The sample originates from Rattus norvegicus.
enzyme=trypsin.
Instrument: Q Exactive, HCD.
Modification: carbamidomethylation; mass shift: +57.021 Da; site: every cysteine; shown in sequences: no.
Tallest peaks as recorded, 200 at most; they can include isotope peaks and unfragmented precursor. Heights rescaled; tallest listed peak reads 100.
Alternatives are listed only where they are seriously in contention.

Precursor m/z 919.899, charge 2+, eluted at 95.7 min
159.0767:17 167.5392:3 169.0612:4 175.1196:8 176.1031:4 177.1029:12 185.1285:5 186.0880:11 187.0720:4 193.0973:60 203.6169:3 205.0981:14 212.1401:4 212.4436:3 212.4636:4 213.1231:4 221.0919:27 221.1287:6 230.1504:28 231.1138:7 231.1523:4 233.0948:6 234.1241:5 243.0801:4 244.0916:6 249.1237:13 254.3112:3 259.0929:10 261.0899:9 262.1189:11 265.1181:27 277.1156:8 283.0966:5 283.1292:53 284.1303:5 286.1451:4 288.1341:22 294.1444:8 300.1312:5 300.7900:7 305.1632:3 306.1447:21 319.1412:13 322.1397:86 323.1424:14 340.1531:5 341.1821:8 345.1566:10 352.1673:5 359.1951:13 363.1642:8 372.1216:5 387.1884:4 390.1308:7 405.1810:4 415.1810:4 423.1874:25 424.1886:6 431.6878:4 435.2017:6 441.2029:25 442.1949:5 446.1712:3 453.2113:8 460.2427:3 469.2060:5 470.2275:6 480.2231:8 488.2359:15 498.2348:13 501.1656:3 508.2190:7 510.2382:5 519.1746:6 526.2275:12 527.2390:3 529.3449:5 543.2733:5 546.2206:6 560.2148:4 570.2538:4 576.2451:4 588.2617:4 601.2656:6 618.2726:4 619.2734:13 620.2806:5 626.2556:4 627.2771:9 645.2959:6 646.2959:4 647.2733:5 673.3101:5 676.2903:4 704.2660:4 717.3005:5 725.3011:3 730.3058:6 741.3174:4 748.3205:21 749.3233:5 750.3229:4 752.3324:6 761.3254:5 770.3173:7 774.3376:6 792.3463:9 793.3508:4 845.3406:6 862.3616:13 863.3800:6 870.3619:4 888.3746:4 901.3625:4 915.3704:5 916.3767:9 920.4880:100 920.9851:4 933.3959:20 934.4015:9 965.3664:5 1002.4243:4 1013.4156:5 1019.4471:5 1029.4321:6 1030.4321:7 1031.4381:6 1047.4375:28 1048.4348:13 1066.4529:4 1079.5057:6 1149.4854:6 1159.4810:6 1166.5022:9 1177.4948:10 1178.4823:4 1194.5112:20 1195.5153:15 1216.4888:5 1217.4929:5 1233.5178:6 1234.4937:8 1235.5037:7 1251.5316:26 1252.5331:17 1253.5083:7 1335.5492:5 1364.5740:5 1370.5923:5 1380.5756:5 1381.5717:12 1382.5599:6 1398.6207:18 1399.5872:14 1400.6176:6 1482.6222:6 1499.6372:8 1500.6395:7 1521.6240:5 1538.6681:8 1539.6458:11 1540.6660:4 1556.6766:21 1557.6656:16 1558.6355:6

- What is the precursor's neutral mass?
  Using (m/z − 1.00728) × 2, the mass is 1837.783 Da.

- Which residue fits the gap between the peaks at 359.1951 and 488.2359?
  Gap: 129.0408 | Match: glutamate (E) | Residue mass: 129.0426

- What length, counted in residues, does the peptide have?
  It has 16 residues.

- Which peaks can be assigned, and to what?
  283.1292 is y2 | 340.1531 is y3 | 441.2029 is y4 | 588.2617 is y5 | 645.2959 is y6 | 792.3463 is y7 | 230.1504 is b2 | 359.1951 is b3 | 488.2359 is b4 | 619.2734 is b5 | 748.3205 is b6 | 862.3616 is b7 | 933.3959 is b8 | 1047.4375 is b9 | 1194.5112 is b10 | 1251.5316 is b11 | 1398.6207 is b12 | 1499.6372 is b13 | 1556.6766 is b14 | 265.1181 is y2-H2O | 322.1397 is y3-H2O | 423.1874 is y4-H2O | 570.2538 is y5-H2O | 627.2771 is y6-H2O | 774.3376 is y7-H2O | 888.3746 is y8-H2O | 212.1401 is b2-H2O | 213.1231 is b2-NH3 | 341.1821 is b3-H2O | 470.2275 is b4-H2O | 601.2656 is b5-H2O | 730.3058 is b6-H2O | 845.3406 is b7-NH3 | 916.3767 is b8-NH3 | 1029.4321 is b9-H2O | 1030.4321 is b9-NH3 | 1177.4948 is b10-NH3 | 1233.5178 is b11-H2O | 1234.4937 is b11-NH3 | 1380.5756 is b12-H2O | 1381.5717 is b12-NH3 | 1482.6222 is b13-NH3 | 741.3174 is b13-H2O^2 | 1538.6681 is b14-H2O | 1539.6458 is b14-NH3 | 770.3173 is b14-NH3^2 | 460.2427 is a4 | 1019.4471 is a9 | 159.0767 is TG internal | 177.1029 is FG-CO internal | 186.0880 is NA internal | 193.0973 is GY-CO internal | 205.0981 is FG internal | 221.0919 is GY internal | 221.1287 is FT-CO internal | 231.1138 is FT-H2O internal | 233.0948 is EM-CO internal | 234.1241 is NF-CO internal | 243.0801 is EM-H2O internal | 244.0916 is EN internal | 249.1237 is FT internal | 259.0929 is EE internal | 261.0899 is EM internal | 262.1189 is NF internal | 288.1341 is GFT-H2O internal | 300.1312 is NAN internal | 306.1447 is GFT internal | 319.1412 is NFG internal | 352.1673 is FGF internal | 363.1642 is GFTG internal | 372.1216 is EEM-H2O internal | 387.1884 is KEE internal | 390.1308 is EEM internal | 446.1712 is MENA internal | 453.2113 is FGFT internal | 469.2060 is FTGY internal | 519.1746 is EEME internal | 231.1523 is b2 13C | 284.1303 is y2 13C | 323.1424 is y3-H2O 13C | 424.1886 is y4-H2O 13C | 620.2806 is b5 13C | 646.2959 is y6 13C | 749.3233 is b6 13C | 750.3229 is b6 13C2 | 793.3508 is y7 13C | 934.4015 is b8 13C | 1031.4381 is b9-NH3 13C | 1048.4348 is b9 13C | 1195.5153 is b10 13C | 1235.5037 is b11-NH3 13C | 1252.5331 is b11 13C | 1500.6395 is b13 13C

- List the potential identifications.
  TKEEMENANFGFTGYT, confident

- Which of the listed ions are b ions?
  b2, b3, b4, b5, b6, b7, b8, b9, b10, b11, b12, b13 and b14.

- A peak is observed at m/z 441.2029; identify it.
  m/z: 441.2029 | Ion: y4 | Description: the last 4 residues (TGYT), charge 1+

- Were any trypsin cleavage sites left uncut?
  Cleavage did not occur after K2; the total is 1.